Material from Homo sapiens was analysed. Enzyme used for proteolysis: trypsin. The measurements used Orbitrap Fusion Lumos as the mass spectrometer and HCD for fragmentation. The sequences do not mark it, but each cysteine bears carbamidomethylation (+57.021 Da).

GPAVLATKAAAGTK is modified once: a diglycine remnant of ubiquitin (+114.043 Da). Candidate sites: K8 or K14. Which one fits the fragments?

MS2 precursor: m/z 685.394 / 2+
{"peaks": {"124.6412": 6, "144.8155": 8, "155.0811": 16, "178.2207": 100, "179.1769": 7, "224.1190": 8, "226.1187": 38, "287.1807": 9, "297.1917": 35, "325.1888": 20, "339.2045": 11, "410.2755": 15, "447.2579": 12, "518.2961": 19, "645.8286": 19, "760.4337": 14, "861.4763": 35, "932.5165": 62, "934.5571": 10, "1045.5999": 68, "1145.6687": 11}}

The modification is assigned to K8: GPAVLATK(gg)AAAGTK. For y5 at 447.2579 and y6 at 518.2961, K8 gives a match and placement on K14 gives none.

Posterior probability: 0.99
Annotation:
- b2, 155.0811
- b3, 226.1187
- a4, 297.1917
- b4, 325.1888
- y5, 447.2579
- y6, 518.2961
- y7, 760.4337
- y8, 861.4763
- y9, 932.5165
- y10, 1045.5999